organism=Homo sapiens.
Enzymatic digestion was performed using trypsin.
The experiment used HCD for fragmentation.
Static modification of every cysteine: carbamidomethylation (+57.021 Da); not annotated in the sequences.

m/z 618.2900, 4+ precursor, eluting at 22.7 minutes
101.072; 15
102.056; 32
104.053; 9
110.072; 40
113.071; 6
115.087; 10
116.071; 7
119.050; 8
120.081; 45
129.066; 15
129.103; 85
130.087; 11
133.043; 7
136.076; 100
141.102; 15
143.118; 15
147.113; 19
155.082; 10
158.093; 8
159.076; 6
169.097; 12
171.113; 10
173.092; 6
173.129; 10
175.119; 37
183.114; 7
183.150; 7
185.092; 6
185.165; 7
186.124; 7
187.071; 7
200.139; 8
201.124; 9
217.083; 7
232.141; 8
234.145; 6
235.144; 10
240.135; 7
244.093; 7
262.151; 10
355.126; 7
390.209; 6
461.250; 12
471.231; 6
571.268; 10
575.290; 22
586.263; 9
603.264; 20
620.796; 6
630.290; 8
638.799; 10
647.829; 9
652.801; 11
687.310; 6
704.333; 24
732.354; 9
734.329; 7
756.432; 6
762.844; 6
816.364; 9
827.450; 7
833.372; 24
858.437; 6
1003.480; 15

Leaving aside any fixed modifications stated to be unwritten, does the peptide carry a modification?
Yes, it carries oxidation on M5.

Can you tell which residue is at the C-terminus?
R, that is, arginine.

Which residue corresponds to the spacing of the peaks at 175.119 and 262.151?
The step is 87.032; serine (S) has residue mass 87.032 and matches it.

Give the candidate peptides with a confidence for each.
GGRKM[Oxidation]ATDEENVYGLEENAQSR
How sure: 99%

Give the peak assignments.
- 136.076: immonium Y
- 175.119: y1
- 102.056: immonium E
- 704.333: y6
- 833.372: y7
- 575.290: y5
- 603.264: b11++
- 101.072: immonium Q
- 1003.480: y9
- 461.250: y4
- 652.801: b12++
- 262.151: y2
- 816.364: b8-NH3
- 104.053: immonium M
- 158.093: y1-NH3
- 734.329: b13++
- 762.844: b14++
- 390.209: y3
- 687.310: y6-NH3

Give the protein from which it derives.
GTPase IMAP family member 1 (GIMAP1, Q8WWP7), residues 2 to 23.

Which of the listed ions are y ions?
y1, y2, y3, y4, y5, y6, y7 and y9.

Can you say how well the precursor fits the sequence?
The m/z calculates to 618.2870, so the error is +4.8 ppm.